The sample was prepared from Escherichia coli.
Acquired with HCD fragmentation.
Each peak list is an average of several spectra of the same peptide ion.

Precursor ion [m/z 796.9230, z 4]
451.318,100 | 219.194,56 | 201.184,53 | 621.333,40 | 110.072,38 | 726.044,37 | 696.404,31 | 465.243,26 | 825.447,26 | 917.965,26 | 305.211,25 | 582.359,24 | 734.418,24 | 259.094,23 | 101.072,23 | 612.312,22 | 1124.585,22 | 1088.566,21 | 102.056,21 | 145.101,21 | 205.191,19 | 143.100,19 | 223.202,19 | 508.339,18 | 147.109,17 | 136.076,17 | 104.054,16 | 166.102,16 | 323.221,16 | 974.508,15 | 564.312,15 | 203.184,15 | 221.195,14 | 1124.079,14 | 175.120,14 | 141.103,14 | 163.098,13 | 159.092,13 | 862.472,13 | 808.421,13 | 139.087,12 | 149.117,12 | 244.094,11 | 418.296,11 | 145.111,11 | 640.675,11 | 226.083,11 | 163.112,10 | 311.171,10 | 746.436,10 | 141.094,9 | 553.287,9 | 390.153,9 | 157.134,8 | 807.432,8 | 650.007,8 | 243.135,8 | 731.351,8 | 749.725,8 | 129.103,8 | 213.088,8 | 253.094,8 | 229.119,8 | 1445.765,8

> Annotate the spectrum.
* 451.318 = y1
* 582.359 = y2
* 696.404 = y3
* 825.447 = y4
* 1124.585 = y7
* 465.243 = b1
* 564.312 = b2
* 621.333 = b3
* 734.418 = b4
* 862.472 = b5
* 1445.765 = b10
* 917.965 = b13^2
* 612.312 = b13^3
* 974.508 = b14^2
* 650.007 = b14^3
* 1088.566 = b16^2
* 726.044 = b16^3
* 1124.079 = b17^2
* 749.725 = b17^3
* 807.432 = y4-H2O
* 808.421 = y4-NH3
* 226.083 = int(NE-H2O)
* 229.119 = int(DI)
* 243.135 = int(IE)
* 244.094 = int(NE)
* 253.094 = int(HD)
* 390.153 = int(HHD)
* 101.072 = immonium Q
* 102.056 = immonium E
* 104.054 = immonium M
* 110.072 = immonium H
* 305.211 = whole tag

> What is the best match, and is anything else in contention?
1) (itraq8)-C(cam)VGIQNEQLVHHDIIDAIENMK(itraq8), 0.99

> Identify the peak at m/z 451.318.
For m/z 451.318, the assignment is y1: the last residue (K), charge 1+.

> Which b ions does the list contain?
b1, b2, b3, b4, b5, b10, b13, b14, b16 and b17.

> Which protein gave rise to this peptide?
ATP-dependent 6-phosphofructokinase isozyme 1 (pfkA, P0A796), residues 284 to 305.

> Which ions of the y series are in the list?
y1, y2, y3, y4 and y7.